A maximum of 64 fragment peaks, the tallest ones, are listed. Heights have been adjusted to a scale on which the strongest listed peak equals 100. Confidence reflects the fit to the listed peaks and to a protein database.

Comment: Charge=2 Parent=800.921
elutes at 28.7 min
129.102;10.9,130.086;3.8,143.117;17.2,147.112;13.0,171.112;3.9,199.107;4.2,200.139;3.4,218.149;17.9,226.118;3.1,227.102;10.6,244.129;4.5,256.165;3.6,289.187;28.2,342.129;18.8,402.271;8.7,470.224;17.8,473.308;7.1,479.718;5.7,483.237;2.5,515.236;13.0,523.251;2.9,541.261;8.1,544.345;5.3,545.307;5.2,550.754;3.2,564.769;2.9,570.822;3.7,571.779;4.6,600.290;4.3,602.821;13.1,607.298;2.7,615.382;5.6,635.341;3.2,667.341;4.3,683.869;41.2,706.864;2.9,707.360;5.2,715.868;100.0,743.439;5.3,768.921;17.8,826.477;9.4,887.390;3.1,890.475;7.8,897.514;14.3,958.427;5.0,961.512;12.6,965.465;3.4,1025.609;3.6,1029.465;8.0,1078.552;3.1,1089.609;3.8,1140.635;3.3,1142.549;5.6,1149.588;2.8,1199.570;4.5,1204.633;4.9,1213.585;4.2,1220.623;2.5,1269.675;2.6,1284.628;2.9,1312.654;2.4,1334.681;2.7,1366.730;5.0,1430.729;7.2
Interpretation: GIPEDKAM[Oxidation]QAAAIAAK, confident, 99%
Modifications: oxidation on M8
Molecular formula: C68H117N19O23S
Theoretical neutral mass: 1599.8290 Da
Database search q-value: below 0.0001
Interpreted peaks: 715.868 [y14²⁺]; 683.869 [y14-CH4SO²⁺]; 289.187 [y3]; 342.129 [PED internal]; 218.149 [y2]; 768.921 [precursor-CH4SO²⁺]; 470.224 [PEDK internal]; 143.117 [a2]; 897.514 [y10-CH4SO]; 602.821 [y12²⁺]; 147.112 [y1]; 961.512 [y10]; 129.102 [y1-H2O]; 227.102 [PE internal]; 826.477 [y9-CH4SO]; 402.271 [y4]; 541.261 [PEDKA internal]; 890.475 [y9]; 1430.729 [y14]; 473.308 [y5]; 615.382 [y7]; 544.345 [y6]; 743.439 [y8]; 545.307 [y11²⁺]; 707.360 [y14-NH3²⁺]; 1366.730 [y14-CH4SO]; 1204.633 [y12]; 244.129 [DK internal]; 1199.570 [b12]; 600.290 [b12²⁺]; 667.341 [y13²⁺]; 199.107 [PE-CO internal]; 171.112 [b2]; 1089.609 [y11]; 130.086 [y1-NH3]; 570.822 [y12-CH4SO²⁺]; 256.165 [AAI internal]; 1025.609 [y11-CH4SO]; 200.139 [y2-H2O]; 1140.635 [y12-CH4SO]; 635.341 [y13-CH4SO²⁺]; 706.864 [y14-H2O²⁺]; 564.769 [b11²⁺]; 1269.675 [y13-CH4SO]; 1312.654 [b13]

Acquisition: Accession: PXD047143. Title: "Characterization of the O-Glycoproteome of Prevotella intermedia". The sample comes from Prevotella intermedia ATCC 25611 = DSM 20706. Sample conditions: strain: ATCC 25611. Proteolytic enzyme: trypsin. Measurements were performed with Orbitrap Fusion Lumos as the instrument.